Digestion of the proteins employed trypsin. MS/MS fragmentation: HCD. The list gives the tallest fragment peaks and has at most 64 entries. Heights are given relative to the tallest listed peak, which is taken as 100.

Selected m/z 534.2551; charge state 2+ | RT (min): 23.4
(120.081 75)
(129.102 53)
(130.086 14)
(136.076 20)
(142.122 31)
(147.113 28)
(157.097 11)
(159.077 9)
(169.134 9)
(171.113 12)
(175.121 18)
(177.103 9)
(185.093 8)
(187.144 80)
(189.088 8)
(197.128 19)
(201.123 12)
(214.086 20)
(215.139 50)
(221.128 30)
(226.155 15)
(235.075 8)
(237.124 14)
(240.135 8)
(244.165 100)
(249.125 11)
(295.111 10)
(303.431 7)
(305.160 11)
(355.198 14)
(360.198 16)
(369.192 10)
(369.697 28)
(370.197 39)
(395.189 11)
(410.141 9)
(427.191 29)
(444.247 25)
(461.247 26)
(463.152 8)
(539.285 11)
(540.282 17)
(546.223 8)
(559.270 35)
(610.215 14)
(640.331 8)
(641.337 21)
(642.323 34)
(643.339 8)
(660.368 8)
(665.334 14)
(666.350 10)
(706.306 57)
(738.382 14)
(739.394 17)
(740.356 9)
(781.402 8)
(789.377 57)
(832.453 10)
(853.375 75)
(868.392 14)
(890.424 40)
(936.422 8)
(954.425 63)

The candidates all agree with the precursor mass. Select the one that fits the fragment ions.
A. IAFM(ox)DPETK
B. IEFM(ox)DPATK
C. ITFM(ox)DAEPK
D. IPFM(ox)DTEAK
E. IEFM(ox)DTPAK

Option: C; peptide: ITFM(ox)DAEPK.

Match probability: 90%
Fragment assignments: {"120.081": "imm F", "129.102": "y1-H2O", "130.086": "y1-NH3", "147.113": "y1", "187.144": "a2", "197.128": "b2-H2O", "215.139": "b2", "221.128": "internal TF-CO", "226.155": "y2-H2O", "244.165": "y2", "249.125": "internal TF", "295.111": "internal FM(ox)", "355.198": "y3-H2O", "395.189": "y7-CH4SO 2+", "410.141": "internal FM(ox)D", "427.191": "y7 2+", "444.247": "y4", "463.152": "internal M(ox)DAE", "559.270": "y5", "706.306": "y6", "789.377": "y7-CH4SO", "853.375": "y7", "890.424": "y8-CH4SO", "954.425": "y8"}